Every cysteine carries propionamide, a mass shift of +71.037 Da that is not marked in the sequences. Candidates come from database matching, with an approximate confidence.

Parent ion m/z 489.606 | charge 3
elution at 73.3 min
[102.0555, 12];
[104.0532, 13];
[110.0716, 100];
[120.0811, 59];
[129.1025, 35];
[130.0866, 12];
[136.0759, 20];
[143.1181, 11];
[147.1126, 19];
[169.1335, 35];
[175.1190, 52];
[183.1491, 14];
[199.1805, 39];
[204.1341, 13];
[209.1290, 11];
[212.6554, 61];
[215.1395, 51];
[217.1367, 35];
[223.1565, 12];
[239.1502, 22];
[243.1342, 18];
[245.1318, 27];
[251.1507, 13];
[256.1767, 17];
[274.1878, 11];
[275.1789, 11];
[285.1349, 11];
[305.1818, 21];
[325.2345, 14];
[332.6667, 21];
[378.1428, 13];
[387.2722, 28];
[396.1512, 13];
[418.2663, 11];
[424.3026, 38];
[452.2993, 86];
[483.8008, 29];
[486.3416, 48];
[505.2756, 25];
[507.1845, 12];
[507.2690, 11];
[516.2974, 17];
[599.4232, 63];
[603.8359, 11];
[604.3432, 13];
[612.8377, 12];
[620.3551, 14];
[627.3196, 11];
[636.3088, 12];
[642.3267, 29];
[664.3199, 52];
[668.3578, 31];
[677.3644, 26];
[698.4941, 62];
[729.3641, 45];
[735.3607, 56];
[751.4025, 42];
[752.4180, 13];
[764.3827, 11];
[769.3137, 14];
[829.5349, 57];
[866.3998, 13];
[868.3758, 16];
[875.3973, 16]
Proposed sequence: LEEEHMVIVIVR (0.99)
PTMs: none
Theoretical neutral mass: 1465.7963 Da
Share of listed intensity explained: 40%
Backbone bonds with an ion: 10 of 11
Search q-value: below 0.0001
Protein match: Putative RNA-binding protein 15B (RBM15B, Q8NDT2)
Residues: 876-887
Order not fixed by the main ion series: none
Assignments:
[102.0555, 12] (Imm-E);
[104.0532, 13] (Imm-M);
[110.0716, 100] (Imm-H);
[120.0811, 59] (?);
[129.1025, 35] (?);
[130.0866, 12] (?);
[136.0759, 20] (?);
[143.1181, 11] (?);
[147.1126, 19] (?);
[169.1335, 35] (?);
[175.1190, 52] (y1);
[183.1491, 14] (?);
[199.1805, 39] (?);
[204.1341, 13] (?);
[209.1290, 11] (?);
[212.6554, 61] (?);
[215.1395, 51] (a2);
[217.1367, 35] (?);
[223.1565, 12] (?);
[239.1502, 22] (?);
[243.1342, 18] (b2);
[245.1318, 27] (?);
[251.1507, 13] (?);
[256.1767, 17] (y2-18);
[274.1878, 11] (y2);
[275.1789, 11] (?);
[285.1349, 11] (?);
[305.1818, 21] (?);
[325.2345, 14] (?);
[332.6667, 21] (?);
[378.1428, 13] (internal EEH-18);
[387.2722, 28] (y3);
[396.1512, 13] (internal EEH);
[418.2663, 11] (?);
[424.3026, 38] (?);
[452.2993, 86] (?);
[483.8008, 29] (y8(2+));
[486.3416, 48] (y4);
[505.2756, 25] (?);
[507.1845, 12] (?);
[507.2690, 11] (?);
[516.2974, 17] (?);
[599.4232, 63] (y5);
[603.8359, 11] (y10-18(2+));
[604.3432, 13] (y10-18(2+) iso1);
[612.8377, 12] (y10(2+));
[620.3551, 14] (?);
[627.3196, 11] (?);
[636.3088, 12] (?);
[642.3267, 29] (?);
[664.3199, 52] (?);
[668.3578, 31] (y11-18(2+));
[677.3644, 26] (y11(2+));
[698.4941, 62] (y6);
[729.3641, 45] (?);
[735.3607, 56] (?);
[751.4025, 42] (?);
[752.4180, 13] (?);
[764.3827, 11] (?);
[769.3137, 14] (b6);
[829.5349, 57] (y7);
[866.3998, 13] (?);
[868.3758, 16] (?);
[875.3973, 16] (?)

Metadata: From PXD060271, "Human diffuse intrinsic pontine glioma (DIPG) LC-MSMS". Source organism: Homo sapiens. The protease used was trypsin. Which instrument and fragmentation? Q Exactive HF and HCD.